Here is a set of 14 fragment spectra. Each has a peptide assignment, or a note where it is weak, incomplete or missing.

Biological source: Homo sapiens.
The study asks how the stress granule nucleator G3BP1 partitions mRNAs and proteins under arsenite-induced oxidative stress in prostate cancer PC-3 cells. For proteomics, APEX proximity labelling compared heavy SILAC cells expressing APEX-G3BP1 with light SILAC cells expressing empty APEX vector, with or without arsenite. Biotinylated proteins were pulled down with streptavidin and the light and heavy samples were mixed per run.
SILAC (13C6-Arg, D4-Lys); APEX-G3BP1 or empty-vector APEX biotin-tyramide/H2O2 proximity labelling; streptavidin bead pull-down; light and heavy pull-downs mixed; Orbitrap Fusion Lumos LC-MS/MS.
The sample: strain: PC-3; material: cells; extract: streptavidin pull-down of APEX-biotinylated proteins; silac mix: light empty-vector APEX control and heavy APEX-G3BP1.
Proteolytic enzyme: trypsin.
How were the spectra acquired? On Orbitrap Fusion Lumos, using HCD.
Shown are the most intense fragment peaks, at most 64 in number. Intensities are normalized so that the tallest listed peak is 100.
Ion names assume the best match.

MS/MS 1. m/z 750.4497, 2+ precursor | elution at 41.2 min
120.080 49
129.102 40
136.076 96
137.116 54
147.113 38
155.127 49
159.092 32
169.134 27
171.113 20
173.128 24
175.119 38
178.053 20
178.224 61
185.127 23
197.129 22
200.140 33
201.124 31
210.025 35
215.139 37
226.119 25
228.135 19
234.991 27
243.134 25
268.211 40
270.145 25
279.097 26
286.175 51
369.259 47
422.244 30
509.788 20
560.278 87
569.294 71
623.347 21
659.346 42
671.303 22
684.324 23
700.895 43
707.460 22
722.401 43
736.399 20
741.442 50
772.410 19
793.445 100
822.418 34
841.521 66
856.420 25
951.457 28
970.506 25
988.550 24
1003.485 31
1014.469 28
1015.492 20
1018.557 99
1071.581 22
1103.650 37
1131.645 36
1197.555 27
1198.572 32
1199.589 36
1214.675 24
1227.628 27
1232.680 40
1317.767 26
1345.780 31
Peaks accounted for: 137.12 [y1-H2O]; 155.13 [y1]; 226.12 [internal PAG]; 268.21 [y2]; 369.26 [y3]; 509.79 [b10(2+)]; 623.35 [b5]; 707.46 [y7]; 722.40 [b6]; 741.44 [prec-H2O(2+)]; 793.45 [b7]; 1018.56 [b10]; 1103.65 [a11]; 1131.65 [b11]; 1214.68 [b12-H2O]; 1232.68 [b12]; 1345.78 [b13]
Top candidate: R(+10.01)EDLVVAPAGITLK(+8.01)
Assignment confidence: 99%
Competing matches: none close
Monoisotopic mass: 1498.8838 Da

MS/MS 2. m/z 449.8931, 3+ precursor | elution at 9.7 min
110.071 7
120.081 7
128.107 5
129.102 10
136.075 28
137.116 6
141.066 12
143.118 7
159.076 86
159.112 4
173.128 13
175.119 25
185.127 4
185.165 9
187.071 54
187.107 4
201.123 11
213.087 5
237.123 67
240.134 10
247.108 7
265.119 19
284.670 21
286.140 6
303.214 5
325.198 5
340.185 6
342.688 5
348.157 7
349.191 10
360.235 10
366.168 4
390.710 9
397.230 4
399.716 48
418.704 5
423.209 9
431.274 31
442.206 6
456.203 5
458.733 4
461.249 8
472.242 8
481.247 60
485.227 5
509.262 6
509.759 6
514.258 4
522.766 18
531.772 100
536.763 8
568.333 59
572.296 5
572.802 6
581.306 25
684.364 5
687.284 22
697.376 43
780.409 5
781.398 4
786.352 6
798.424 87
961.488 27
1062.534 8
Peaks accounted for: 110.07 [immonium H]; 136.08 [immonium Y]; 159.08 [a2]; 173.13 [internal VT-CO]; 175.12 [y1]; 187.07 [b2]; 201.12 [internal VT]; 237.12 [internal TY-CO]; 247.11 [internal TY-H2O]; 265.12 [internal TY]; 284.67 [y4(2+)]; 286.14 [b3]; 340.19 [y5-H2O(2+)]; 348.16 [internal TYT-H2O]; 349.19 [y5(2+)]; 360.24 [y2]; 366.17 [internal TYT]; 390.71 [y6-H2O(2+)]; 399.72 [y6(2+)]; 431.27 [y3]; 472.24 [y7-H2O(2+)]; 481.25 [y7(2+)]; 522.77 [y8-H2O(2+)]; 531.77 [y8(2+)]; 568.33 [y4]; 572.30 [y9-H2O(2+)]; 572.80 [y9-H2O(2+) iso1]; 581.31 [y9(2+)]; 697.38 [y5]; 780.41 [y6-H2O]; 781.40 [y6-NH3]; 798.42 [y6]; 961.49 [y7]; 1062.53 [y8]
Top candidate: DAVTYTEHAK(+57.02)R
Assignment confidence: 70%
Competing matches: none close

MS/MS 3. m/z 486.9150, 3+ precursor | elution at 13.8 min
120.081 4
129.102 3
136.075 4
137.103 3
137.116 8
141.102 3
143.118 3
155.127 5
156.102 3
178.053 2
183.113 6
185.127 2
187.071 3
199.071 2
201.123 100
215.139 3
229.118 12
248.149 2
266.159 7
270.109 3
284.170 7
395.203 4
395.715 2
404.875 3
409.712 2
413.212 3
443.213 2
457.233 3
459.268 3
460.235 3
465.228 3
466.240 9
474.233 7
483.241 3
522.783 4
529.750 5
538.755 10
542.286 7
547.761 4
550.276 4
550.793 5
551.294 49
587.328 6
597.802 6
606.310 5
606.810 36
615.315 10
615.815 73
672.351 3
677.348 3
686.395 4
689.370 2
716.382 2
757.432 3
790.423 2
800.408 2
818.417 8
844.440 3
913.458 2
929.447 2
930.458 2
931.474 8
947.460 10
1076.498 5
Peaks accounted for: 137.12 [y1-H2O]; 155.13 [y1]; 187.07 [internal EG]; 201.12 [a2]; 229.12 [b2]; 266.16 [y2-H2O]; 284.17 [y2]; 395.20 [y3-H2O]; 413.21 [y3]; 457.23 [y7-H2O(2+)]; 466.24 [y7(2+)]; 522.78 [y8(2+)]; 542.29 [y9-H2O(2+)]; 550.28 [y4]; 551.29 [y9(2+)]; 606.81 [y10-H2O(2+)]; 615.82 [y10(2+)]; 672.35 [y11(2+)]; 716.38 [y5]; 844.44 [y6]; 913.46 [y7-H2O]; 931.47 [y7]
Top candidate: DLEGLSQR(+10.01)HEEK(+8.01)
Assignment confidence: 99%
Competing matches: none close
Monoisotopic mass: 1457.7229 Da

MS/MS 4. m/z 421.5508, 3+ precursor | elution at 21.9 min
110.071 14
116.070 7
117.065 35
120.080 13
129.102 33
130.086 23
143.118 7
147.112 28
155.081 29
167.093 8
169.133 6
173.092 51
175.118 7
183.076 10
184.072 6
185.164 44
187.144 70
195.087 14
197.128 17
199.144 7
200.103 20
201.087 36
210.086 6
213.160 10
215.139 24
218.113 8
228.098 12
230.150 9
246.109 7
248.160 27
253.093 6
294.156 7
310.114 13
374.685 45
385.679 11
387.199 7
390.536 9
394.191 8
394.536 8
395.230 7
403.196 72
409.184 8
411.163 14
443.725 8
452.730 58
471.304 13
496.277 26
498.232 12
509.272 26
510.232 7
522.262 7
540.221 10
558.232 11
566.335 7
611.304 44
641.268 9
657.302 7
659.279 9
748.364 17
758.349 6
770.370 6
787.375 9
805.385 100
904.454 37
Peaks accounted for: 110.07 [immonium H]; 116.07 [y2-NH3(2+)]; 117.07 [a1]; 120.08 [immonium F]; 129.10 [y1-H2O]; 130.09 [y1-NH3]; 147.11 [y1]; 167.09 [internal GH-CO]; 185.16 [internal LV-CO]; 187.14 [internal TL-CO]; 195.09 [internal GH]; 197.13 [internal TL-H2O]; 213.16 [internal LV]; 215.14 [internal TL]; 218.11 [a2]; 228.10 [b2-H2O]; 230.15 [y2-H2O]; 246.11 [b2]; 248.16 [y2]; 253.09 [internal HD]; 294.16 [internal VGH]; 310.11 [internal GHD]; 374.69 [y6(2+)]; 394.19 [y7-H2O(2+)]; 395.23 [y3]; 403.20 [y7(2+)]; 409.18 [internal VGHD]; 411.16 [internal GHDT]; 443.73 [y8-H2O(2+)]; 452.73 [y8(2+)]; 496.28 [y4]; 509.27 [y9(2+)]; 611.30 [y5]; 748.36 [y6]; 787.38 [y7-H2O]; 805.39 [y7]; 904.45 [y8]
Top candidate: (+57.02)-STLVGHDTFTK
Assignment confidence: 75%
Competing matches: none close

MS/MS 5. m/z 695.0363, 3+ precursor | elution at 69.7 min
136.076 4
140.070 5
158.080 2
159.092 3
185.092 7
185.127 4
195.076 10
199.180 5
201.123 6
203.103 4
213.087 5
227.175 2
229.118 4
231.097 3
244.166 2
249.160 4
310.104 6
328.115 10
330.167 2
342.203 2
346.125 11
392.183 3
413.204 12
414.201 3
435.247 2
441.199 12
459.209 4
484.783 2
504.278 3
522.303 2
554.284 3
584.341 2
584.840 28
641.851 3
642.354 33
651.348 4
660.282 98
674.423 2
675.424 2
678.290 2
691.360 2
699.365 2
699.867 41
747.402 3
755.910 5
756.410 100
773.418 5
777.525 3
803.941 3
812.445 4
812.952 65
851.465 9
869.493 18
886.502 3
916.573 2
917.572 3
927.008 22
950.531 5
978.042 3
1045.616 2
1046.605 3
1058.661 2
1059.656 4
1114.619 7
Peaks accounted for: 185.13 [y1]; 199.18 [internal LL-CO]; 201.12 [internal SL]; 203.10 [a2]; 213.09 [b2-H2O]; 227.18 [internal LL]; 229.12 [internal DL]; 231.10 [b2]; 328.12 [b3-H2O]; 330.17 [internal TDL]; 342.20 [internal DLL]; 346.13 [b3]; 435.25 [y7(2+)]; 441.20 [b4-H2O]; 459.21 [b4]; 484.78 [y8(2+)]; 522.30 [y4]; 554.28 [b5-H2O]; 584.84 [y10(2+)]; 642.35 [y11(2+)]; 691.36 [y12-NH3(2+)]; 699.87 [y12(2+)]; 747.40 [y13-H2O(2+)]; 756.41 [y13(2+)]; 803.94 [y14-H2O(2+)]; 812.95 [y14(2+)]; 869.49 [y7]; 927.01 [y16(2+)]
Top candidate: ETDLLLDDSLVSIFGNR(+10.01)R(+10.01)
Assignment confidence: 99%
Competing matches: none close
Monoisotopic mass: 2082.0860 Da

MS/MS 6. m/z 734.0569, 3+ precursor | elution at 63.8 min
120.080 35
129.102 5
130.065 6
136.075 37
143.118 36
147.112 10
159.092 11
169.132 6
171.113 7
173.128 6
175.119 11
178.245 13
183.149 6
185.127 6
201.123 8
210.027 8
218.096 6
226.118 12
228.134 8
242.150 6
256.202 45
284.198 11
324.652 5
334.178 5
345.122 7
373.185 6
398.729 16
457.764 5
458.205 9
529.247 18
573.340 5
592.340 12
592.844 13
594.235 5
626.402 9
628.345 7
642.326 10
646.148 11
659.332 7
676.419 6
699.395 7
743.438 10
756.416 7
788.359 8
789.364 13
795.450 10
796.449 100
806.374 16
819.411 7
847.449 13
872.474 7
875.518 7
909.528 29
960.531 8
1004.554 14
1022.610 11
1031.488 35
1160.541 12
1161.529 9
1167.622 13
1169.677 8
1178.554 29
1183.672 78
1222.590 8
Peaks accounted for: 120.08 [immonium F]; 136.08 [immonium Y]; 143.12 [a2]; 171.11 [b2]; 185.13 [internal IA]; 226.12 [internal PQ]; 334.18 [b3]; 345.12 [internal PSC(+57.02)]; 373.19 [internal PQF]; 398.73 [y7(2+)]; 458.21 [internal IPSC(+57.02)]; 529.25 [internal PSC(+57.02)IA]; 642.33 [internal PSC(+57.02)IAI]; 699.40 [y6]; 788.36 [b8-H2O]; 796.45 [y7]; 806.37 [b8]; 909.53 [y8]; 1022.61 [y9]; 1031.49 [b10]; 1160.54 [b11-H2O]; 1161.53 [b11-NH3]; 1169.68 [y10]; 1178.55 [b11]
Top candidate: LGYAGNTEPQFIIPSC(+57.02)IAIK(+8.01)
Assignment confidence: 90%
Competing matches: none close
Monoisotopic mass: 2199.1489 Da

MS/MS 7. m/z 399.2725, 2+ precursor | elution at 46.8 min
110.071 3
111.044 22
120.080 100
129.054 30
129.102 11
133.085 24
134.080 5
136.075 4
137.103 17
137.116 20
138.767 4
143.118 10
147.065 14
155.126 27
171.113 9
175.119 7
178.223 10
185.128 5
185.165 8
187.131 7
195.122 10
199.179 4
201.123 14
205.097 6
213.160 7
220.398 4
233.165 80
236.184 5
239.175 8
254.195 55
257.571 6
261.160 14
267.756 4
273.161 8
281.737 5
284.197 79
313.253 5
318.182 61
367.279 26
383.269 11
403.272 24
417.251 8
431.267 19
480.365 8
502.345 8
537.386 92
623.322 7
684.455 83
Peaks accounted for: 120.08 [immonium F]; 137.12 [y1-H2O]; 143.12 [internal GL-CO]; 155.13 [y1]; 171.11 [internal GL]; 185.17 [internal LV-CO]; 205.10 [internal FG]; 213.16 [internal LV]; 233.17 [a2]; 236.18 [y2-H2O]; 254.20 [y2]; 261.16 [b2]; 284.20 [internal GLL]; 318.18 [b3]; 367.28 [y3]; 383.27 [internal GLLV]; 403.27 [a4]; 431.27 [b4]; 480.37 [y4]; 537.39 [y5]; 684.46 [y6]
Top candidate: LFGLLVK(+8.01)
Assignment confidence: 99%
Competing matches: none close
Monoisotopic mass: 796.5302 Da

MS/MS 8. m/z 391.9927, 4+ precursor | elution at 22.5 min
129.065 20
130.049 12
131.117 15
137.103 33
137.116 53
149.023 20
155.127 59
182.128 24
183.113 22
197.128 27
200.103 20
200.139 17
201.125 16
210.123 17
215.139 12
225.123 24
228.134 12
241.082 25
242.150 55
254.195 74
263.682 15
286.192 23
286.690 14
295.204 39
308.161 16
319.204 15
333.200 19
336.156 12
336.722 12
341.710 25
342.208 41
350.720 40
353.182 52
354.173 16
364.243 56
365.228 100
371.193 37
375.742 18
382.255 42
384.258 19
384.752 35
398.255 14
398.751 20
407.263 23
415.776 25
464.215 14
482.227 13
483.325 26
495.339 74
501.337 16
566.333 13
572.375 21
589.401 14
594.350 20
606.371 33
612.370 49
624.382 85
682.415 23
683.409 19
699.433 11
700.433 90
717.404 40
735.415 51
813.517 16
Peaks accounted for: 137.12 [b2(2+)]; 155.13 [y1]; 200.10 [internal AQ]; 200.14 [internal QV-CO]; 228.13 [internal QV]; 242.15 [internal QL]; 254.20 [y2]; 286.69 [b5(2+)]; 342.21 [b6-NH3(2+)]; 350.72 [b6(2+)]; 353.18 [internal LQE-H2O]; 364.24 [y3-H2O]; 365.23 [y3-NH3]; 371.19 [internal LQE]; 382.26 [y3]; 398.26 [b7-H2O(2+)]; 398.75 [b7-NH3(2+)]; 407.26 [b7(2+)]; 483.33 [b4-H2O]; 495.34 [y4]; 501.34 [b4]; 572.38 [b5]; 606.37 [y5-H2O]; 624.38 [y5]; 683.41 [b6-NH3]; 700.43 [b6]; 735.42 [y6-NH3]; 813.52 [b7]
Top candidate: K(+8.01)K(+8.01)VEAQLQELQVK(+8.01)
Assignment confidence: 99%
Competing matches: none close
Monoisotopic mass: 1563.9410 Da

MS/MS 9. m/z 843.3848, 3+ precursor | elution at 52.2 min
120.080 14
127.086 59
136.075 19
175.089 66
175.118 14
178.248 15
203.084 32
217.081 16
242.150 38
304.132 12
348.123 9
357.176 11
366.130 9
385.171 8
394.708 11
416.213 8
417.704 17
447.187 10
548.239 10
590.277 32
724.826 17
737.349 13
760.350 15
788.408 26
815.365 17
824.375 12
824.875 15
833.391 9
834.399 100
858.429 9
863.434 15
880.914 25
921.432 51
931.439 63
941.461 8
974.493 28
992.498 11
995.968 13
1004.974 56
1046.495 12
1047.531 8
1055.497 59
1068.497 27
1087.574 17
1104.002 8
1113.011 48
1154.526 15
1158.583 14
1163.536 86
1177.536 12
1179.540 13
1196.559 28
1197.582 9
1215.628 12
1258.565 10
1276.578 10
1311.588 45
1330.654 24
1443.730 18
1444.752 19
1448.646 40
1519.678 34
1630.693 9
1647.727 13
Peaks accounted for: 120.08 [immonium F]; 175.09 [a2]; 203.08 [b2]; 217.08 [internal TD]; 242.15 [y2]; 304.13 [b3]; 348.12 [internal MTD]; 416.21 [y4]; 417.70 [y8(2+)]; 590.28 [y6]; 724.83 [y13(2+)]; 737.35 [y7]; 760.35 [y14(2+)]; 815.37 [y15-H2O(2+)]; 824.38 [y15(2+)]; 824.88 [y15(2+) iso1]; 834.40 [y8]; 880.91 [y16(2+)]; 921.43 [y9]; 931.44 [y17(2+)]; 995.97 [y18-H2O(2+)]; 1004.97 [y18(2+)]; 1046.50 [y19-H2O(2+)]; 1055.50 [y19(2+)]; 1068.50 [y10]; 1104.00 [y20-H2O(2+)]; 1113.01 [y20(2+)]; 1154.53 [y21-H2O(2+)]; 1163.54 [y21(2+)]; 1179.54 [y11-NH3]; 1196.56 [y11]; 1311.59 [y12]; 1448.65 [y13]; 1519.68 [y14]; 1647.73 [y15]
Top candidate: AMTDTFTLQAHDQFSPFSSSSGR(+10.01)
Assignment confidence: 99%
Competing matches: none close
Monoisotopic mass: 2527.1313 Da

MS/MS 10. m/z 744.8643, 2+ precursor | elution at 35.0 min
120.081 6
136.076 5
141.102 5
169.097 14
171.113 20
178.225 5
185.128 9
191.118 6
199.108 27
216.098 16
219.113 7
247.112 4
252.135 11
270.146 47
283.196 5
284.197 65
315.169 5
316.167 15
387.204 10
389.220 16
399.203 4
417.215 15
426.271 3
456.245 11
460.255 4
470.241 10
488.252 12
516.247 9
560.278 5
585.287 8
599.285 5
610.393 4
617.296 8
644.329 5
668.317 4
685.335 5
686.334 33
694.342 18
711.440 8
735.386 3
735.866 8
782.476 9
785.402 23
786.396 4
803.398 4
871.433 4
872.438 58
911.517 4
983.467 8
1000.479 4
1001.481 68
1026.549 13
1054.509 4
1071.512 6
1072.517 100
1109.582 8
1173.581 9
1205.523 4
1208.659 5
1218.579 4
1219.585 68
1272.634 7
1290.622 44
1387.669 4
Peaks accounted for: 120.08 [immonium F]; 141.10 [internal PA-CO]; 169.10 [internal PA]; 171.11 [a2]; 185.13 [y1]; 191.12 [internal AF-CO]; 199.11 [b2]; 219.11 [internal AF]; 252.14 [b3-H2O]; 270.15 [b3]; 284.20 [y2]; 316.17 [internal PAF]; 387.20 [internal PAFA]; 389.22 [a4]; 399.20 [b4-H2O]; 417.22 [b4]; 456.25 [y4]; 460.26 [a5]; 470.24 [b5-H2O]; 488.25 [b5]; 516.25 [internal PAFAE]; 585.29 [y5]; 599.29 [b6-H2O]; 617.30 [b6]; 685.34 [y13-H2O(2+)]; 686.33 [y6]; 694.34 [y13(2+)]; 735.87 [prec-H2O(2+)]; 785.40 [y7]; 803.40 [b8]; 872.44 [y8]; 983.47 [y9-H2O]; 1001.48 [y9]; 1054.51 [y10-H2O]; 1072.52 [y10]; 1219.59 [y11]; 1290.62 [y12]; 1387.67 [y13]
Top candidate: TPAFAESVTEGDVR(+10.01)
Assignment confidence: 99%
Competing matches: none close
Monoisotopic mass: 1487.7132 Da

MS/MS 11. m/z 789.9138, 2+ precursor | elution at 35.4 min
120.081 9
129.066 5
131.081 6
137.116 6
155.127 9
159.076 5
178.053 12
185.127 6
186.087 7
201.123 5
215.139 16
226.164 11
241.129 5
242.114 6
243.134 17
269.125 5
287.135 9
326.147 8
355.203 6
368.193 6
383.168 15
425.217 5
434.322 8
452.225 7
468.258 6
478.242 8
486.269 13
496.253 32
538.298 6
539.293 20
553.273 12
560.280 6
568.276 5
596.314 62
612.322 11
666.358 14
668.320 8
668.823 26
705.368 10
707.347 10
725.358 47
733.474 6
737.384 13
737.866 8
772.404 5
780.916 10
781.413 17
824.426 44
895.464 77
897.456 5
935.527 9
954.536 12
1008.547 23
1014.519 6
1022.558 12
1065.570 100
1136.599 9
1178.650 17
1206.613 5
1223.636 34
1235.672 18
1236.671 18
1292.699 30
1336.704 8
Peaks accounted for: 129.07 [b2]; 131.08 [internal GT-CO]; 137.12 [y1-H2O]; 155.13 [y1]; 159.08 [internal GT]; 185.13 [internal LA]; 186.09 [b3]; 226.16 [y2]; 242.11 [internal GPS]; 269.13 [b4-H2O]; 287.14 [b4]; 326.15 [b5-H2O]; 355.20 [y3]; 383.17 [b6-H2O]; 425.22 [y4-NH3]; 496.25 [b7-H2O]; 539.29 [y5]; 553.27 [b8-H2O]; 596.31 [y6]; 666.36 [b9-H2O]; 707.35 [y7-H2O]; 725.36 [y7]; 780.92 [prec-H2O(2+)]; 781.41 [prec-H2O(2+) iso1]; 824.43 [y8]; 895.46 [y9]; 1008.55 [y10]; 1065.57 [y11]; 1178.65 [y12]; 1206.61 [b15-H2O]; 1235.67 [y13]; 1236.67 [y13 iso1]; 1292.70 [y14]
Top candidate: GAGTGGLGLAVEGPSEAK(+8.01)
Assignment confidence: 99%
Competing matches: none close
Monoisotopic mass: 1577.8140 Da

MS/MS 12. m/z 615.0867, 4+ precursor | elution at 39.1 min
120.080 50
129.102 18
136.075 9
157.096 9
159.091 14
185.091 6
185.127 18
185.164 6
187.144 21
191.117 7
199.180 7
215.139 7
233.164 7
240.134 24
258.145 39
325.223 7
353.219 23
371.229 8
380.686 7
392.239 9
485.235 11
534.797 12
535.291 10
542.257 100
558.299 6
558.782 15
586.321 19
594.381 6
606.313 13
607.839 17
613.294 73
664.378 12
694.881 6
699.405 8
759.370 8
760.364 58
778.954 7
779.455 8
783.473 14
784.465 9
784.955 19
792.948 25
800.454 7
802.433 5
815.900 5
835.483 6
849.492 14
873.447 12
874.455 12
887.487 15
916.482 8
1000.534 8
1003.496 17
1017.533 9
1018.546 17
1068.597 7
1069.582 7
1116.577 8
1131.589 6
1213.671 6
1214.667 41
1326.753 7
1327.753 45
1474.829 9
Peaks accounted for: 120.08 [immonium F]; 129.10 [a2]; 136.08 [immonium Y]; 157.10 [b2]; 185.09 [internal PS]; 185.13 [y1]; 187.14 [internal TI-CO]; 215.14 [internal TI]; 240.13 [b3-H2O]; 258.15 [b3]; 353.22 [b4-H2O]; 371.23 [b4]; 380.69 [y7(2+)]; 485.24 [y4]; 535.29 [y10(2+)]; 542.26 [y5]; 613.29 [y6]; 694.88 [b13(2+)]; 760.36 [y7]; 792.95 [b15(2+)]; 849.49 [b16(2+)]; 873.45 [y8]; 874.46 [y8 iso1]
Top candidate: GVTIPYR(+10.01)PK(+8.01)PSSSPVIFAGGQDR(+10.01)
Assignment confidence: 90%
Competing matches: none close
Monoisotopic mass: 2456.3170 Da

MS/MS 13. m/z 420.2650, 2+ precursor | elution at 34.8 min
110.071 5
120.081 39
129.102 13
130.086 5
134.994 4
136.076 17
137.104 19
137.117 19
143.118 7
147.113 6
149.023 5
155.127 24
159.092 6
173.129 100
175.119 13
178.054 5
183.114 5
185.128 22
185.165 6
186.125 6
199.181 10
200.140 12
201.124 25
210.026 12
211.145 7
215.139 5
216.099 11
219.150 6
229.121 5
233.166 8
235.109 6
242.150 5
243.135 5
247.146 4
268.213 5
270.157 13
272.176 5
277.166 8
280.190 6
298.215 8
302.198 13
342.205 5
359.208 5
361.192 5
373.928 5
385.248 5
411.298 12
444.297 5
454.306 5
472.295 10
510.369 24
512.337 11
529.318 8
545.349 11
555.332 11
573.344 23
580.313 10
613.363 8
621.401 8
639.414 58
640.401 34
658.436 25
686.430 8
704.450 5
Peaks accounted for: 173.13 [a2]; 183.11 [b2-H2O]; 185.13 [y1]; 201.12 [b2]; 298.22 [y2]; 342.21 [internal LEV]; 411.30 [y3]; 510.37 [y4]; 621.40 [y5-H2O]; 639.41 [y5]
Top candidate: SLEVILR(+10.01)
Assignment confidence: 99%
Competing matches: none close
Monoisotopic mass: 838.5152 Da

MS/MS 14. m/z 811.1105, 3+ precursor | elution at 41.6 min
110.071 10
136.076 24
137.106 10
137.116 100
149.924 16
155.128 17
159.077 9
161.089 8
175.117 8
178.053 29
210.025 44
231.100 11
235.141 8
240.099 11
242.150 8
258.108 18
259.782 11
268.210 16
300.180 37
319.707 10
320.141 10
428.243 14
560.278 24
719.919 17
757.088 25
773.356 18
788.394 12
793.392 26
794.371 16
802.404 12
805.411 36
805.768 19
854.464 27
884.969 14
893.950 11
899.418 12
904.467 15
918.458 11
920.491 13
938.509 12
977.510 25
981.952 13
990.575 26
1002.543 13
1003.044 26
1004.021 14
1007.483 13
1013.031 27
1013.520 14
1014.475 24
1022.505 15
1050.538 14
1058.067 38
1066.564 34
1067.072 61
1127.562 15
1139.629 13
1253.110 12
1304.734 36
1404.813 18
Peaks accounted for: 136.08 [immonium Y]; 137.12 [y1-H2O]; 155.13 [y1]; 268.21 [y2]; 300.18 [b2]; 428.24 [b3]; 854.46 [y7]; 918.46 [b15(2+)]; 990.58 [y8]; 1002.54 [y17(2+)]; 1003.04 [y17(2+) iso1]; 1058.07 [y18-NH3(2+)]; 1066.56 [y18(2+)]; 1067.07 [y18(2+) iso1]; 1127.56 [b9]; 1304.73 [y11]
Top candidate: YK(+8.01)QETEQLVSNLK(+8.01)EENTLLK(+8.01)
Assignment confidence: 90%
Competing matches: none close
Monoisotopic mass: 2430.3068 Da